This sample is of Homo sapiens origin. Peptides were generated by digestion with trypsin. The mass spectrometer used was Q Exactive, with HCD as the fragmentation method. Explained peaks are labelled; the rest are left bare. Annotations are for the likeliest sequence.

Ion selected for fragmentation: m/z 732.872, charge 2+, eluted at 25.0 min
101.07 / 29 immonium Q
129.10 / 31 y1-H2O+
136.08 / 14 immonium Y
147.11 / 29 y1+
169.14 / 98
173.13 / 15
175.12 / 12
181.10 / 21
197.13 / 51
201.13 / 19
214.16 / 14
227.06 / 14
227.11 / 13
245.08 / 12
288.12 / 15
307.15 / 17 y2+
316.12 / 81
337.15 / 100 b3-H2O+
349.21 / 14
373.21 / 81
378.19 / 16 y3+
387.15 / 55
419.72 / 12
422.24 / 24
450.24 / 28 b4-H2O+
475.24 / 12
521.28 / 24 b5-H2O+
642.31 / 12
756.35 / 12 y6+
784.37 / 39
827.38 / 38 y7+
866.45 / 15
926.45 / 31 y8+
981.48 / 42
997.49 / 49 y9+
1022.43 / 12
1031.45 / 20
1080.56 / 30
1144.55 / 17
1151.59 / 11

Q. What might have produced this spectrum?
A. EPQIAVANTYAC[Carbamidomethyl]K - 99%

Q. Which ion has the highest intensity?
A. That peak, m/z 337.15, is b3-H2O+: the first 3 residues (EPQ), charge 1+ after loss of water.

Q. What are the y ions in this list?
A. y1, y2, y3, y6, y7, y8 and y9.

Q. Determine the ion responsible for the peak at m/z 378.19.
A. At m/z 378.19 the ion is y3+, which denotes the last 3 residues (ACK), charge 1+.